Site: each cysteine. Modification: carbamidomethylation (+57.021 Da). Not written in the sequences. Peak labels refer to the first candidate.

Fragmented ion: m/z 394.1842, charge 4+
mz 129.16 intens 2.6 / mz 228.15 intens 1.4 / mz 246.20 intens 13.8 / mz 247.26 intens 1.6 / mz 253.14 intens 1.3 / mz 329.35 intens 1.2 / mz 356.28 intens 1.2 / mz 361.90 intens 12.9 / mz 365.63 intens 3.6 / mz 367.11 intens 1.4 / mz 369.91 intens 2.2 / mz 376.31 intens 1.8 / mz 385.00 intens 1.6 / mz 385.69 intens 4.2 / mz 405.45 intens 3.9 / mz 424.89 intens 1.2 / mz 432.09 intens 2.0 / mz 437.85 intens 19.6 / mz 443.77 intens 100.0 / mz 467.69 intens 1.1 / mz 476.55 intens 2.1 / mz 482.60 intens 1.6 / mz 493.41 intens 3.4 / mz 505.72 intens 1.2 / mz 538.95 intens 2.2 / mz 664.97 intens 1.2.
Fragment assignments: 129.16 = y1-H2O | 246.20 = y2 | 405.45 = b10³⁺ | 437.85 = b11-H2O³⁺ | 443.77 = b11³⁺ | 493.41 = b8²⁺
Peptide candidates:
1. DHSSHFHHLDDVK (confident, 99%)
Mods: none
Theoretical neutral mass: 1572.7070 Da
Precursor mass error: +0.5 ppm
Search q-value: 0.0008
Measured neutral mass: 1572.708 Da
Stretches of unproven order: D1-H8, L9-D10, V12-K13

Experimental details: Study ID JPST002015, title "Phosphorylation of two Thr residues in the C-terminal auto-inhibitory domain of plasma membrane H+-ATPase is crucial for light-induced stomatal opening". Taxonomy: Arabidopsis thaliana. Conditions of this sample: material: guard cell protoplasts; extract: phosphopeptides (HAMMOC enrichment). Digestion protease: trypsin. Tandem mass spectra were obtained on LTQ Orbitrap. Fragments were measured at unit resolution, so match them within 0.5 m/z.